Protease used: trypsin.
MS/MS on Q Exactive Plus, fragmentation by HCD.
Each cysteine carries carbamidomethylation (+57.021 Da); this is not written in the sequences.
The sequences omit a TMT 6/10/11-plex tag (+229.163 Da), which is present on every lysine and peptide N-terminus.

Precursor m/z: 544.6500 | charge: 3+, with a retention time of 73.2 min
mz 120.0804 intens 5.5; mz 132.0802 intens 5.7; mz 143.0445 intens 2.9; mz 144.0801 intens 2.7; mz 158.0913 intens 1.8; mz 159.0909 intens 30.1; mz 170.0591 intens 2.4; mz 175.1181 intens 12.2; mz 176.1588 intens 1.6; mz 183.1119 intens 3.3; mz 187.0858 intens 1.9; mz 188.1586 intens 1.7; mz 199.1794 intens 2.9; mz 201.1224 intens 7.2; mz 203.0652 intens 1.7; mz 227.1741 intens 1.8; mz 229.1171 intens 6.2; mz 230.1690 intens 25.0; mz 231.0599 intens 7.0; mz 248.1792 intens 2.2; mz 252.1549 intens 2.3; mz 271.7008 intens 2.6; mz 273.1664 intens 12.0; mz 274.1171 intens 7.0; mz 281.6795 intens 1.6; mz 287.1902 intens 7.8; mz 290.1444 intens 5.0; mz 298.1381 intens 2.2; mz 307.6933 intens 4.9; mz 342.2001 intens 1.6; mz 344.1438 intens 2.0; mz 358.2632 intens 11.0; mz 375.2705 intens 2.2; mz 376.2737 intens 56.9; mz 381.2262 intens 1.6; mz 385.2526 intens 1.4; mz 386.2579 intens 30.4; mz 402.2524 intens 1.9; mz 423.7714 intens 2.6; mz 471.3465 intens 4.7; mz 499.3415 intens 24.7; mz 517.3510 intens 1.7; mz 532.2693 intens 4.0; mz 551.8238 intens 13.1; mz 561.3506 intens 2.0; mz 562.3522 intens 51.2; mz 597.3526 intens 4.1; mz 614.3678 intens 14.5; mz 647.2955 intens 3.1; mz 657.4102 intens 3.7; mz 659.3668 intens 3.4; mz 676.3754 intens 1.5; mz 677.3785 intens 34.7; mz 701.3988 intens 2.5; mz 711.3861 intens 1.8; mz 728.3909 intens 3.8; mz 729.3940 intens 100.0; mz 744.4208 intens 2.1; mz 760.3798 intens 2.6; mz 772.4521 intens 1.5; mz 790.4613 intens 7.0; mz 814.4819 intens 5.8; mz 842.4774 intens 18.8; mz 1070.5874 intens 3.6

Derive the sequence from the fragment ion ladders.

Taking the precursor at m/z 544.6500 with its charge of 3+, we get a neutral mass of 1630.928 Da.

y ladder as read from the C-terminus, with water plus a proton (19.018) as the base:
y1 376.2737: +357.2559 = K(+229.16)
y2 562.3522: +186.0785 = W
y3 677.3785: +115.0263 = D
y4 790.4613: +113.0828 = L/I
From: last y ion; to: whole peptide (MH+); difference: 841.47 = unidentified residues

Series: b; read from: N-terminus; start: a proton (1.007):
b1 287.1902: +286.1829 = G with the terminal +229.16
b2 386.2579: +99.0677 = V
b3 499.3415: +113.0836 = L/I
b4 614.3678: +115.0263 = a mass that would fit D
b5 729.3940: +115.0262 = D
b6 842.4774: +113.0834 = L/I
b8 1070.5874: +228.1100 = a mass that would fit D + L/I, or E + V, or M + P
End of the b ladder to MH+ - H2O: 543.34 = a mass that would fit K(+229.16) + W

Sequence with mass gaps: GVL{115.0263}DLLDWK. Each L may be isoleucine.

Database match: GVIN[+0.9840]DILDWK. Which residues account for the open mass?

N[+0.9840] accounts for the 115.0263 gap (calc. 115.027).
Total: 1630.934 Da calculated, 1630.928 Da from the precursor.

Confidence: 0.99
Ion assignments: y1+ +K (376.2737), y2+ +W (562.3522), y2++ (281.6795), y3+ +D (677.3785), y4+ +L (790.4613), b1+ +G (287.1902), b2+ +V (386.2579), b3+ +I (499.3415), b4+ +N[+0.9840] (614.3678), b5+ +D (729.3940), b6+ +I (842.4774), b8+ +LD (1070.5874), y2-NH3++ (273.1664), y3-H2O+ (659.3668), y4-H2O+ (772.4521), b5-H2O+ (711.3861), a2+ (358.2632), a3+ (471.3465), a5+ (701.3988), a6+ (814.4819), IL-CO internal (199.1794), IN[+0.9840]-CO internal (201.1224), N[+0.9840]D-CO internal (203.0652), IL internal (227.1741), IN[+0.9840] internal (229.1171), N[+0.9840]D internal (231.0599), DIL internal (342.2001), IN[+0.9840]D internal (344.1438), immonium W (159.0909), cleaved tag (230.1690)